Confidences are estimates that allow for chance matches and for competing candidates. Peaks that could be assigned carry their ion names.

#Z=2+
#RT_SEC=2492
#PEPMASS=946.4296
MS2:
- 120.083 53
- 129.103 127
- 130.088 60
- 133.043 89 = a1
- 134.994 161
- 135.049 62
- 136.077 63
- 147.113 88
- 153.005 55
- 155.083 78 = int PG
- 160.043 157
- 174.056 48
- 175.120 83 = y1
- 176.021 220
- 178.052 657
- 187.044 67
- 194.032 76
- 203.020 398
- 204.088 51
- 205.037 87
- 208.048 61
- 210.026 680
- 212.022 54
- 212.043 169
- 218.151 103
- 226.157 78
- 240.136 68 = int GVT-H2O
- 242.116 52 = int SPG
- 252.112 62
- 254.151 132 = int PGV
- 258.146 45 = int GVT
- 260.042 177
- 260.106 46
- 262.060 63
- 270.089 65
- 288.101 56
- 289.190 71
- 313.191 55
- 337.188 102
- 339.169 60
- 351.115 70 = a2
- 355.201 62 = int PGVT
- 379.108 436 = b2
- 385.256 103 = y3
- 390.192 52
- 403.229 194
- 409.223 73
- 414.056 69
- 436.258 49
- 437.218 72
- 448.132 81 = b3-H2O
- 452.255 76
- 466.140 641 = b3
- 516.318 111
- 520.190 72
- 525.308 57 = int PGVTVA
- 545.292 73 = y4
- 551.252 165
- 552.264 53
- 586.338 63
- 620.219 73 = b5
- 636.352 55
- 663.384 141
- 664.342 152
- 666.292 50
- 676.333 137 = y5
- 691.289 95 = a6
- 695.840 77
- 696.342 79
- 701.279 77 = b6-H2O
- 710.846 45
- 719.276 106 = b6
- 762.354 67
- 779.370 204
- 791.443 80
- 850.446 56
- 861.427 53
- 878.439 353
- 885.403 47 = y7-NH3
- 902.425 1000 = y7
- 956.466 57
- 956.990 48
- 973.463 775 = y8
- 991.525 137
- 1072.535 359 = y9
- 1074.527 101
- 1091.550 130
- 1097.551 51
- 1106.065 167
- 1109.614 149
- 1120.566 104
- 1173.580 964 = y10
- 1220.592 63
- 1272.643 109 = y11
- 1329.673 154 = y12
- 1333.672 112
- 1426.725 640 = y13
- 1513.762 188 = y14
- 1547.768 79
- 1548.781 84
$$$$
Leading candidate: C(cam)W(diox)SPGVTVAPEMC(cam)PIR [90%]
Calculated monoisotopic mass: 1890.8427 Da
Precursor mass error: +1.0 ppm
Backbone bonds with an ion: 12 of 15
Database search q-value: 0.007
Species: Homo sapiens
Residues the ladder does not order: C1-W2, P10-E11, P14-I15

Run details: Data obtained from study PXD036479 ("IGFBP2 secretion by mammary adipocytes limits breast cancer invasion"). Organism: Homo sapiens. Recorded for this sample: material: conditioned medium; extract: GFP-trap immunoprecipitation after DTBP cross-linking. Peptides were generated by digestion with trypsin. For these measurements the instrument was Q Exactive HF and fragmentation was done by HCD.